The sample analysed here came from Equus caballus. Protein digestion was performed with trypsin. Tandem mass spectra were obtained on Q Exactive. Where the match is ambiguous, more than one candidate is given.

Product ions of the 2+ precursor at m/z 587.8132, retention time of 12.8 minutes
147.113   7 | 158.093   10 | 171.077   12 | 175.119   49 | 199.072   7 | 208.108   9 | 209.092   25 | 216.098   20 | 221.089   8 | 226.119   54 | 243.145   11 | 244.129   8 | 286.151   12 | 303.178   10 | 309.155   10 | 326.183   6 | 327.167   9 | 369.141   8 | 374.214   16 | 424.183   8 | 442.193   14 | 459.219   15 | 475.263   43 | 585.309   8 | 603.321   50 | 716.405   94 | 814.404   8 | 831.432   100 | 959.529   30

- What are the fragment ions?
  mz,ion
158.093,y(1)-NH3
175.119,y(1)
199.072,b(2)-NH3
216.098,b(2)
243.145,internal-NK
244.129,internal-KD
286.151,y(2)-NH3
303.178,y(2)
326.183,b(3)-H2O
327.167,b(3)-NH3
374.214,y(3)
442.193,b(4)-NH3
459.219,b(4)
475.263,y(4)
585.309,y(5)-H2O
603.321,y(5)
716.405,y(6)
814.404,y(7)-NH3
831.432,y(7)
959.529,y(8)

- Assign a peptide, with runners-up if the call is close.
  - TNKDLQTAQR (confidence 0.99)

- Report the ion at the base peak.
  mz=831.432; ion=y(7); description=the last 7 residues (DLQTAQR), charge 1+

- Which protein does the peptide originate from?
  Complement C3 (C3, A0A9L0RG95), residues 720 to 729.

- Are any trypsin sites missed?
  1 left uncut: after K3.

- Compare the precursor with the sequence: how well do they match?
  The error is +1.4 ppm, given a calculated m/z of 587.8124.